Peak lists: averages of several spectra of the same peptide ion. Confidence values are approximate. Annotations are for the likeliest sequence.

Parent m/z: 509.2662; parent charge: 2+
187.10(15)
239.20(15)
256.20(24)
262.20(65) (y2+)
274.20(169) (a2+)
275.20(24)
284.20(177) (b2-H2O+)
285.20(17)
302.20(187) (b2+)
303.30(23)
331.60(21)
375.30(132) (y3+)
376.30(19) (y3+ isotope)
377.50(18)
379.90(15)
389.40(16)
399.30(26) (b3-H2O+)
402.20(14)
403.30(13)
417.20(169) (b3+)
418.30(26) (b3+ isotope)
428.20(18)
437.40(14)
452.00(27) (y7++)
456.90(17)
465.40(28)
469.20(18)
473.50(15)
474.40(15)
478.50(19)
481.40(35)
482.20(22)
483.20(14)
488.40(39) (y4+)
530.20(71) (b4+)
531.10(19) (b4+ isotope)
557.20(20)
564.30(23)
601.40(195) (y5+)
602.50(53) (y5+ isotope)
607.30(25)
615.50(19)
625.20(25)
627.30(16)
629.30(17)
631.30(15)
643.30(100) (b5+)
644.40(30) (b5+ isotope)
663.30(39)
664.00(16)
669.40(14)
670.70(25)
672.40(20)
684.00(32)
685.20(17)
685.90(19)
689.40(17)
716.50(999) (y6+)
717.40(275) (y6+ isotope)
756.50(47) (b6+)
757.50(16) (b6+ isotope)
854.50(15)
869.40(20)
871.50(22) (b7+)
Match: DWDLILDK
Conf.: secure
Next best: n/a
Molecular formula: C47H72N10O15
Monoisotopic mass: 1016.5179 Da
Source protein: Protein-lysine N-methyltransferase efm4 (see1, Q9P7Z3)
Species: Schizosaccharomyces pombe
Stretches of unproven order: none

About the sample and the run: The sample originates from Schizosaccharomyces pombe. Peptides were fragmented with CID. Fragment masses are of low resolution, good to about 0.5 m/z.